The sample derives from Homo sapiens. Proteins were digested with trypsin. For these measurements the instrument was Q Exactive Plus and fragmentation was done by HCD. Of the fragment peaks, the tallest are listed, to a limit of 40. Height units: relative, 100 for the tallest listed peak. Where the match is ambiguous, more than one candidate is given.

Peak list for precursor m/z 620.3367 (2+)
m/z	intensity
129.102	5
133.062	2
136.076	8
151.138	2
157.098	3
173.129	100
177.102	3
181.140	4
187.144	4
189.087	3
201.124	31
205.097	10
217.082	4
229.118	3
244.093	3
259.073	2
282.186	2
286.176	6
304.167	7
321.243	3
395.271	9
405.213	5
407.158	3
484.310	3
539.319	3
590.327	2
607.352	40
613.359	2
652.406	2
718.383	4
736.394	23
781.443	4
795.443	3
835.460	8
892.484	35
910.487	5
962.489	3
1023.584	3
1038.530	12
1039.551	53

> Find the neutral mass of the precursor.
Neutral mass: 1238.659 Da; formula: (m/z − 1.00728) × 2.

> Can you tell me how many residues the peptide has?
A total of 11 residues.

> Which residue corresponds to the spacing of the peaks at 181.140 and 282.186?
Delta = 101.046; match: threonine (T) (residue mass 101.048).

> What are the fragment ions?
181.140 = y1 +R[Label:13C(6)], 282.186 = y2 +T, 395.271 = y3 +L, 607.352 = y5 +PD, 736.394 = y6 +E, 835.460 = y7 +V, 892.484 = y8 +G, 1039.551 = y9 +F, 201.124 = b2 +TV, 405.213 = b4 +FG, 590.327 = y5-NH3, 718.383 = y6-H2O, 173.129 = a2, 129.102 = internal GV-CO, 157.098 = internal GV, 177.102 = internal FG-CO, 205.097 = internal FG, 229.118 = internal VE, 304.167 = internal VFG

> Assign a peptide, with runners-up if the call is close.
1. TVFGVEPDLTR[Label:13C(6)] (confident)

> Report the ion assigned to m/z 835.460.
The peak at m/z 835.460 is the ion y7, which here means the last 7 residues (VEPDLTR), charge 1+.

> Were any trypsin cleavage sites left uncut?
None were missed.

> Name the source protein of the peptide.
Cytosolic non-specific dipeptidase (CNDP2, Q96KP4), residues 403 to 413.

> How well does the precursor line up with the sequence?
A theoretical m/z of 620.3374 puts the error at -1.1 ppm.